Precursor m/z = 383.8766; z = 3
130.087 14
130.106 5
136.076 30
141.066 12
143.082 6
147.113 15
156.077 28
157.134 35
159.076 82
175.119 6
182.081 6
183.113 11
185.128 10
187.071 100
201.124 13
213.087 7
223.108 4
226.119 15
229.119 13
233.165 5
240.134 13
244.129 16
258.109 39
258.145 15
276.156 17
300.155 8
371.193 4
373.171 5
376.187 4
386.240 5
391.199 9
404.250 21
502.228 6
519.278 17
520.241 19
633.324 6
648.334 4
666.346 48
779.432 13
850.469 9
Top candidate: IDAAIFDKEK
Probability: 99%
Next best: none close
PTMs: none; Chemical formula: C52H84N12O17; Mass error: +0.2 ppm; From protein: Stromelysin-1 (MMP3, Q28397); Protein positions: 388-397; Neutral mass: 1148.608 Da
Assigned peaks:
130.087: y1-NH3
147.113: y1
201.124: a2
229.119: b2
258.109: int(DAA)
258.145: y2-H2O
276.156: y2
300.155: b3
371.193: b4
373.171: int(DKE)
376.187: int(IFD)
386.240: y3-H2O
391.199: int(FDK)
404.250: y3
519.278: y4
520.241: int(FDKE)
648.334: y5-H2O
666.346: y5
779.432: y6
850.469: y7

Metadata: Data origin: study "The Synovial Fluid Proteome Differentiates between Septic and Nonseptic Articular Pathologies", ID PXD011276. Sample: Equus caballus. Conditions of this sample: material: synovial fluid; health: osteoarthritis; extract: ProteoMiner low-abundance protein enrichment, on-bead tryptic digest. Digest: trypsin. Spectra were acquired on Q Exactive.